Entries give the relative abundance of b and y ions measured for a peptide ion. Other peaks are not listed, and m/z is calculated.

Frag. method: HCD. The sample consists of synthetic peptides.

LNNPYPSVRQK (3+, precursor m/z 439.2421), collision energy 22
```text
439.230=100 = b4+;
487.775=8 = y8++;
544.796=8 = y9++;
601.817=5 = y10++;
228.134=3 = b2+;
147.113=3 = y1+;
714.426=2 = y6+;
521.277=2 = b9++;
342.177=1 = b3+
```

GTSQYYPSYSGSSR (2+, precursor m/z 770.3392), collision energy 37
```text
840.385=100 = y8+;
1003.448=35 = y9+;
1166.511=18 = y10+;
159.076=8 = b2+;
743.332=7 = y7+;
493.237=7 = y5+;
175.119=5 = y1+;
656.300=5 = y6+;
406.204=4 = y4+;
537.230=2 = b5+;
420.696=2 = y8++;
374.167=2 = b4+;
262.151=1 = y2+;
1294.570=1 = y11+;
1381.602=1 = y12+;
1278.527=1 = b12+;
349.183=1 = y3+
```

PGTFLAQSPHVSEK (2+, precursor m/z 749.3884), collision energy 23
```text
982.495=100 = y9+;
783.400=59 = y7+;
516.282=52 = b5+;
363.187=51 = y3+;
696.367=48 = y6+;
1135.589=47 = b11+;
911.458=45 = y8+;
1095.579=42 = y10+;
587.319=32 = b6+;
676.336=28 = b13++;
256.129=28 = b3+;
403.198=25 = b4+;
715.377=24 = b7+;
802.409=20 = b8+;
1036.521=17 = b10+;
1242.648=15 = y11+;
700.862=14 = y13++;
276.155=14 = y2+;
147.113=12 = y1+;
462.256=12 = y4+
```